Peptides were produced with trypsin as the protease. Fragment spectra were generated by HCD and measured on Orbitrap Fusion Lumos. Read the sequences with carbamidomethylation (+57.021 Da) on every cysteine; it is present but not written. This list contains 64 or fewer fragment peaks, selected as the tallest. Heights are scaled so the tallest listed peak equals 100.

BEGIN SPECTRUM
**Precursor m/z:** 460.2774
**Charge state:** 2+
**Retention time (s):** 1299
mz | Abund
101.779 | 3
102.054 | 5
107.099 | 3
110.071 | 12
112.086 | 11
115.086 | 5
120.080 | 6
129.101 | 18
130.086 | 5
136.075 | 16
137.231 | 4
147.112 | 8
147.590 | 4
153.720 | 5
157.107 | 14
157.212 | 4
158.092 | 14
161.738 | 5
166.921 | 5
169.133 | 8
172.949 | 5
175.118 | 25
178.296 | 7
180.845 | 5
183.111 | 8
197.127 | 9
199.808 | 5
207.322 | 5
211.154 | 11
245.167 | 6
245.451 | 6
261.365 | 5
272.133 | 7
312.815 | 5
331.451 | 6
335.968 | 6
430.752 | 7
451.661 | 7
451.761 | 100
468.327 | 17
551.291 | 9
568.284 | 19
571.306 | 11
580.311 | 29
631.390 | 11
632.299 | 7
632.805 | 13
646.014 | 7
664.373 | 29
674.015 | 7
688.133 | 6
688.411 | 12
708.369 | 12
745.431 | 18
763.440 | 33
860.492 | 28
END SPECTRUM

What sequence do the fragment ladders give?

The 2+ precursor ion, m/z 460.2774, has neutral mass 918.540 Da.

y fragments, read from the C-terminus, starting with one water and one proton (19.018):
y1 175.118: +156.100 = R
y? 551.291: +376.173 = unidentified residues
y? 664.373: +113.082 = L/I
y? 763.440: +99.067 = V
From: last y ion; to: whole peptide (MH+); difference: 156.11 = R

The b series is read from the N-terminus and starts from a proton (1.007):
b? 468.327: +467.320 = unidentified residues
b? 631.390: +163.063 = Y
b? 688.411: +57.021 = G
b? 745.431: +57.020 = G
Last b ion to whole peptide (MH+, less water): 156.11 = R

Across the two ladders, b 468.327 to the complement of y 551.291: 99.06 = V

The match is the peptide RVLVYGGR. Its calculated mass is 918.540 Da. Telling L from I takes more than these masses.

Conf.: confident, 99%
Fragment annotation: y1 175.118, y5 551.291, y6 664.373, y7 763.440, b4 468.327, b5 631.390, b6 688.411, b7 745.431, y1-H2O 157.107, y1-NH3 158.092, y3-NH3 272.133, prec-NH3^2 451.761, immonium R-NH3 112.086, immonium Y 136.075